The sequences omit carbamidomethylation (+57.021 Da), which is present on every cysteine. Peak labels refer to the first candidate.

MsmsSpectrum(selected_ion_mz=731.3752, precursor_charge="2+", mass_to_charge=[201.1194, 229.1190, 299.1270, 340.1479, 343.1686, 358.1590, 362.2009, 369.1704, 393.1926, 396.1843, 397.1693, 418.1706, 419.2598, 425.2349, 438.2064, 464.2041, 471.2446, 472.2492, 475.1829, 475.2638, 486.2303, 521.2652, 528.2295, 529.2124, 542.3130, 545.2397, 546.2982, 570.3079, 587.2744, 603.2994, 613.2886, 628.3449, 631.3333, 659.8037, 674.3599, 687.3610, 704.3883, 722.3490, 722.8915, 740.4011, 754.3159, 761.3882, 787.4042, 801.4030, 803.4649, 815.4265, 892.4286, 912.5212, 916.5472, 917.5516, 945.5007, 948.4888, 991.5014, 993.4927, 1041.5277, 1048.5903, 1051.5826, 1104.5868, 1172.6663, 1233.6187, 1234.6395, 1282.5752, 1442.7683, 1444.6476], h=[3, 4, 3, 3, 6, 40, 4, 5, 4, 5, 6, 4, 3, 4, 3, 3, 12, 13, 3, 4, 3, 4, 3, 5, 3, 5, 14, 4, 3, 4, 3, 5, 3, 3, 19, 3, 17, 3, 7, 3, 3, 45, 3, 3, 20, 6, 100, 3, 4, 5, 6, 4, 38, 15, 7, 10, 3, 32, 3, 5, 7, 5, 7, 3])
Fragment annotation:
201.12: a2
229.12: b2
340.15: b3-H2O
358.16: b3
438.21: y8-NH3²⁺
471.24: b4
475.26: y4
546.30: y5
570.31: b5
674.36: y6
761.39: y7
892.43: y8
991.50: y9
1104.59: y10
1233.62: y11
Sequences that fit:
1. DIELVMSQANVSR (99%)
Modified residues: none
Chemical formula: C60H104N18O22S
Monoisotopic mass: 1460.7293 Da
Precursor mass error: +4.5 ppm
Explained intensity: 56%
Bonds covered: 8 of 12
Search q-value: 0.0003
Taxon: Mus musculus
Measured neutral mass: 1460.736 Da

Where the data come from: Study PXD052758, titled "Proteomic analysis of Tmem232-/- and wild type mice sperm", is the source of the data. Source organism: Mus musculus. The sample: material: sperm from caudal epididymis; time: 8 weeks old; multiplexed genotypes: Tmem232 knockout and wild type. The peptides result from digestion with trypsin. Acquisition instrument: timsTOF Pro. Note that fragments of known charge are reported as if singly charged.